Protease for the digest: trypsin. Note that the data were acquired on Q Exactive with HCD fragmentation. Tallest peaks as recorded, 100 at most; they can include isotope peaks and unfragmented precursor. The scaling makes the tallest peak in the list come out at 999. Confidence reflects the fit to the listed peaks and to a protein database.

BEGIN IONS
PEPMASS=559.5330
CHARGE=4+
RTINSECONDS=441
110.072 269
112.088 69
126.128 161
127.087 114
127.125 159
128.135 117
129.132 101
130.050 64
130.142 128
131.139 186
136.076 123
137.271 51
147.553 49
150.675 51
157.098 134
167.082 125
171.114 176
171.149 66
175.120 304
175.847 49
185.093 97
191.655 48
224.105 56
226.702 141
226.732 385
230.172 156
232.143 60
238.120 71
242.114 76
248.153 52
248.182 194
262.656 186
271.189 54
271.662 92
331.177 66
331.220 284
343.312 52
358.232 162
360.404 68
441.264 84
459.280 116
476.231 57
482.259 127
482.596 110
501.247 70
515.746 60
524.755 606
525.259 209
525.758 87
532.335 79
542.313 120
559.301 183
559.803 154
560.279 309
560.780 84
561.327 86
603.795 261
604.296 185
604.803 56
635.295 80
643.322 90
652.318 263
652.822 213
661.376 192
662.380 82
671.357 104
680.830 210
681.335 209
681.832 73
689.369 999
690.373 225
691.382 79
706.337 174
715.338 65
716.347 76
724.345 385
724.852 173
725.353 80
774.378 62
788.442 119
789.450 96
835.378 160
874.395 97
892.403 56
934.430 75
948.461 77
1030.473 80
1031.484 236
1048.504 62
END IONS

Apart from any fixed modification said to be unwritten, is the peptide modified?
Yes, the peptide has a TMT 6/10/11-plex tag on the N-terminus.

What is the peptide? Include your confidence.
[TMT6plex]-QTTEVSGPSAPTSSETDRR
Confidence: strong

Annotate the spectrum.
689.37 [b4] | 524.76 [y9^2+] | 724.35 [y14^2+] | 175.12 [y1] | 331.22 [y2] | 652.32 [y12^2+] | 603.80 [y11^2+] | 1031.48 [y9-NH3] | 690.37 [b4 isotope] | 652.82 [y12^2+ isotope] | 680.83 [y13^2+] | 525.26 [y9^2+ isotope] | 681.34 [y13^2+ isotope] | 661.38 [a4] | 131.14 [reporter] | 604.30 [y11^2+ isotope] | 724.85 [y14^2+ isotope] | 358.23 [b1] | 126.13 [reporter] | 127.13 [reporter] | 230.17 [tag ion] | 157.10 [PS-CO internal] | 130.14 [reporter] | 167.08 [PS-H2O internal] | 542.31 [b3-H2O] | 788.44 [b5] | 128.14 [reporter] | 459.28 [b2] | 671.36 [b4-H2O] | 129.13 [reporter] | 185.09 [PS internal] | 789.45 [b5 isotope] | 643.32 [y12-H2O^2+] | 525.76 [y9^2+ 2nd isotope] | 441.26 [b2-H2O] | 662.38 [a4 isotope] | 725.35 [y14^2+ 2nd isotope] | 532.34 [a3] | 691.38 [b4 2nd isotope] | 242.11 [SGP internal] | 934.43 [y8-NH3] | 681.83 [y13^2+ 2nd isotope] | 112.09 [imm R-NH3] | 715.34 [y14-H2O^2+] | 1048.50 [y9] | 515.75 [y9-H2O^2+] | 476.23 [y8^2+] | 224.11 [SGP-H2O internal] | 604.80 [y11^2+ 2nd isotope]

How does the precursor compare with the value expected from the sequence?
Using the theoretical m/z of 559.5317, one obtains an error of +2.3 ppm.